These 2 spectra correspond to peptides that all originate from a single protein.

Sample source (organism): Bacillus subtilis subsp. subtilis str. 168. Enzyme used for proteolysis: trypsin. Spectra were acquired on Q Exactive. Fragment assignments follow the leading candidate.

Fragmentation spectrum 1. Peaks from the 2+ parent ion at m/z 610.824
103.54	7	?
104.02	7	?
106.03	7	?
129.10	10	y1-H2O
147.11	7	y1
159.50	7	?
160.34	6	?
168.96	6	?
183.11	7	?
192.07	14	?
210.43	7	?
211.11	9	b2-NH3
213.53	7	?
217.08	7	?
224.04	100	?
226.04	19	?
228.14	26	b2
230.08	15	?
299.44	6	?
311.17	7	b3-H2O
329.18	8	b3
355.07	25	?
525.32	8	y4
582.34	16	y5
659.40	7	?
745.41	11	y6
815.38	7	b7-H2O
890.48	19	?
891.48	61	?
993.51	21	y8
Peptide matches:
  LNTFYGHLQK - high

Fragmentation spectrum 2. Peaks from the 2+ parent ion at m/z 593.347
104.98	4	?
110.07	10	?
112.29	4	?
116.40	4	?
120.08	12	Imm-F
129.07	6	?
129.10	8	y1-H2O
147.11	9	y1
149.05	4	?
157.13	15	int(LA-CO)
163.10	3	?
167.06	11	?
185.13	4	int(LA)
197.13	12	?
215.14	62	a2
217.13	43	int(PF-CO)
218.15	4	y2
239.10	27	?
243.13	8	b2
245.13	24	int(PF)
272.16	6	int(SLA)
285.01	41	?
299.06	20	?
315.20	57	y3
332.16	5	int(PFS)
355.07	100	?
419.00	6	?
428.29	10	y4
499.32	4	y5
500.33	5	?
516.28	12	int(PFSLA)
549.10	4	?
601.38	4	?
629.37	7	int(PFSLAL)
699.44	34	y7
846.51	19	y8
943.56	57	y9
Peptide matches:
  EIPFSLALPAK - high

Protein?
ATP-dependent helicase/nuclease subunit A (addA, P23478).

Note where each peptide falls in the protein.
LNTFYGHLQK (691-700), EIPFSLALPAK (1129-1139).

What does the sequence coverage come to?
Of 1232 residues, they cover 21 (2%).